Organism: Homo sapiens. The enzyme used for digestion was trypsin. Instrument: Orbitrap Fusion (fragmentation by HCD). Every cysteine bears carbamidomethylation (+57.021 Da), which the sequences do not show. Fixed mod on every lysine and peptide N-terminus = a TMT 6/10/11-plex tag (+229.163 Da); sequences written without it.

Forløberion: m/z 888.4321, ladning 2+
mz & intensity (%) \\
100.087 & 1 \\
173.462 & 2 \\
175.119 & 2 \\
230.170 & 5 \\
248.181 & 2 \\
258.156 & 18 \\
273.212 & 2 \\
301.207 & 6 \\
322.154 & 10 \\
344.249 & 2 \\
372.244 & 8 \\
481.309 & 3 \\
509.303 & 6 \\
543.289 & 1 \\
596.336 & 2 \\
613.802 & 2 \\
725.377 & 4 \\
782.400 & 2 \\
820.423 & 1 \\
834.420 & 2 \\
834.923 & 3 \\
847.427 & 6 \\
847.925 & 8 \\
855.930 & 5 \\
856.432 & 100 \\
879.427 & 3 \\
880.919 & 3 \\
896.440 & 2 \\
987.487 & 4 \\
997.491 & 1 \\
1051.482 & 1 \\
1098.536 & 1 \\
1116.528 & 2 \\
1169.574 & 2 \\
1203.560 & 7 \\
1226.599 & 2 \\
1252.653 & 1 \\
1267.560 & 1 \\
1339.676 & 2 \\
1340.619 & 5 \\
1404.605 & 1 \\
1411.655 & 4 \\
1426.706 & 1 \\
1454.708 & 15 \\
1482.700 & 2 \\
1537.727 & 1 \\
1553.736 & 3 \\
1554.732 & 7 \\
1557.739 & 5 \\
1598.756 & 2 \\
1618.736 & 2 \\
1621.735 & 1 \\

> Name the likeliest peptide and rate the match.
AAHSEGNTTAGLDM[Oxidation]R
Probability correct: 0.99
Alternatives: none found

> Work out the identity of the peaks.
y1: 175.119
whole tag: 230.170
y2-CH4SO: 258.156
a1: 273.212
b1: 301.207
y2: 322.154
a2: 344.249
b2: 372.244
a3: 481.309
b3: 509.303
y5-CH4SO: 543.289
b4: 596.336
b11++: 613.802
b5: 725.377
b6: 782.400
p-CH4SO++: 856.432
p-H2O++: 879.427
b7: 896.440
y10-CH4SO: 987.487
b8: 997.491
y10: 1051.482
b9: 1098.536
y11-CH4SO: 1116.528
b10: 1169.574
y12-CH4SO: 1203.560
b11: 1226.599
y12: 1267.560
b12: 1339.676
y13-CH4SO: 1340.619
y13: 1404.605
y14-CH4SO: 1411.655
a13: 1426.706
b13: 1454.708

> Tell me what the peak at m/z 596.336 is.
The signal at m/z 596.336 corresponds to b4, namely the first 4 residues (AAHS), charge 1+.

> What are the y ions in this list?
y1, y2, y10, y12 and y13.

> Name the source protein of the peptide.
T-complex protein 1 subunit beta (CCT2, P78371), residues 467 to 481.

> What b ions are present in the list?
b1, b2, b3, b4, b5, b6, b7, b8, b9, b10, b11, b12 and b13.